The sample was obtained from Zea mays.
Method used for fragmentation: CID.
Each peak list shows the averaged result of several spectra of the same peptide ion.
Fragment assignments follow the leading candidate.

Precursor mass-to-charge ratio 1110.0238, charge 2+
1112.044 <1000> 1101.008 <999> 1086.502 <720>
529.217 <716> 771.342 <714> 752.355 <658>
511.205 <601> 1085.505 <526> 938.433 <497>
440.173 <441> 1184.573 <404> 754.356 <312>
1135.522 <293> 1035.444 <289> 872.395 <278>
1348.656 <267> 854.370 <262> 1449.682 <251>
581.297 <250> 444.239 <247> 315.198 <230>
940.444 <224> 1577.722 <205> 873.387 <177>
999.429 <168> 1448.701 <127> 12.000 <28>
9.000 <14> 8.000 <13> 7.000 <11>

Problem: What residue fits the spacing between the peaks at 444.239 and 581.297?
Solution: The interval measures 137.058 and matches histidine (H), residue mass 137.059.

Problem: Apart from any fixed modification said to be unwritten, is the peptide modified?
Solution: No reportable modification.

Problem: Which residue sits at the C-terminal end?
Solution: That is lysine (K).

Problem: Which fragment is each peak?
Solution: {"y3": 315.198, "b5-18": 440.173, "y4": 444.239, "b6-18": 511.205, "b6": 529.217, "y5": 581.297, "y7": 752.355, "b8": 771.342, "b9-18": 854.370, "b9": 872.395, "b9 iso1": 873.387, "y8": 938.433, "b10": 1035.444, "y9": 1085.505, "precursor-18^2+": 1101.008, "y10": 1184.573, "y12": 1448.701, "y13": 1577.722}

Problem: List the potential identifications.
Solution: EGGVDAIETYVFWNGHEPAK (almost certain)

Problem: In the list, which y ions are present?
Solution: y3, y4, y5, y7, y8, y9, y10, y12 and y13.

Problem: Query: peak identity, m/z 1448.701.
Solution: For m/z 1448.701, the assignment is y12: the last 12 residues (TYVFWNGHEPAK), charge 1+.

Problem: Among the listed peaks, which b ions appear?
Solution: b6, b8, b9 and b10.